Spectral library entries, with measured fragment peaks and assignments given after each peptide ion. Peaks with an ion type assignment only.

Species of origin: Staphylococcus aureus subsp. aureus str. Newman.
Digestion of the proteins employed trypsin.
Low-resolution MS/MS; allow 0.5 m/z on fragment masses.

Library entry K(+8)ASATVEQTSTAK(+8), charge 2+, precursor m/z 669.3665
366.3 9 b4
414.3 7 y4
467.4 7 b5
497.4 13 y5-H2O
515.4 28 y5
660.2 100 precursor-H2O^2
772.5 28 y7
773.3 7 y7 isotope
871.7 8 y8
972.7 16 y9
1043.5 9 y10
1130.7 22 y11
1201.8 12 y12
1202.8 7 y12 isotope
Assignment confidence: secure

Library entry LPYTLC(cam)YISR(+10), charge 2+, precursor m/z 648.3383
272.2 3 y2
374.2 3 b3
385.3 3 y3
457.3 5 b4-H2O
475.3 5 b4
543.3 8 y8^2
548.3 10 y4
570.3 3 b5-H2O
582.8 27 y9-H2O^2
588.4 4 b5
591.8 100 y9^2
639.3 28 precursor-H2O^2
708.4 33 y5
709.4 2 y5 isotope
748.3 2 b6
821.5 30 y6
822.5 3 y6 isotope
911.5 2 b7
922.6 37 y7
923.5 3 y7 isotope
1024.6 2 b8
1085.6 30 y8
1086.6 4 y8 isotope
1182.7 5 y9
Assignment confidence: secure